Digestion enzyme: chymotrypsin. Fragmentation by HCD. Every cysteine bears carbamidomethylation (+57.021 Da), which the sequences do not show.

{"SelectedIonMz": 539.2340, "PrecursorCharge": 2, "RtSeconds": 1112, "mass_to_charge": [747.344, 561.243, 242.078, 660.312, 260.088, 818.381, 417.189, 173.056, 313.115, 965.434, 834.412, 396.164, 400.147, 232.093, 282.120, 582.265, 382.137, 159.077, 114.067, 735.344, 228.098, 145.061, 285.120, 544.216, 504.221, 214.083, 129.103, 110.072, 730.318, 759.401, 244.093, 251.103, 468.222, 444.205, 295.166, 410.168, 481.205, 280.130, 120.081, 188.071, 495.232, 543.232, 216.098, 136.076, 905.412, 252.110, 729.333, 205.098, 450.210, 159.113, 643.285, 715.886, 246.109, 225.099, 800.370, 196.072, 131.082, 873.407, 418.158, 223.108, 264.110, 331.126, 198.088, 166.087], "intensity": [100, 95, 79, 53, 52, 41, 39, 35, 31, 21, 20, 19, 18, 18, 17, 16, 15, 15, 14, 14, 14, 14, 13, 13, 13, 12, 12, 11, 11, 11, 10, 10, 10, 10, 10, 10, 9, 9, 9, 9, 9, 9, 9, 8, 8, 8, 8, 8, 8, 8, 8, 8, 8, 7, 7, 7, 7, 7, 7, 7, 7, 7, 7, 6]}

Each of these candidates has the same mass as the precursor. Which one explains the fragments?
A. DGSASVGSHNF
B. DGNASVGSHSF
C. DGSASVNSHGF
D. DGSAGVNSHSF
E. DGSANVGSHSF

The answer is DGSASVGSHNF, option A.

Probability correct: 99%
Interpreted peaks: {"110.072": "H immonium", "120.081": "F immonium", "131.082": "SA-CO internal", "145.061": "a2", "159.077": "SA internal", "166.087": "y1", "173.056": "b2", "198.088": "GSA-H2O internal", "216.098": "GSA internal", "225.099": "SH internal", "228.098": "SAS-H2O internal", "232.093": "a3", "242.078": "b3-H2O", "246.109": "SAS internal", "252.110": "HN internal", "260.088": "b3", "264.110": "GSH-H2O internal", "280.130": "y2", "282.120": "GSH internal", "313.115": "b4-H2O", "331.126": "b4", "396.164": "GSHN internal", "400.147": "b5-H2O", "417.189": "y3", "418.158": "b5", "444.205": "y9-H2O++", "504.221": "y4", "543.232": "y5-H2O", "544.216": "y5-NH3", "561.243": "y5", "643.285": "y6-NH3", "660.312": "y6", "729.333": "y7-H2O", "730.318": "y7-NH3", "747.344": "y7", "800.370": "y8-H2O", "818.381": "y8", "905.412": "y9"}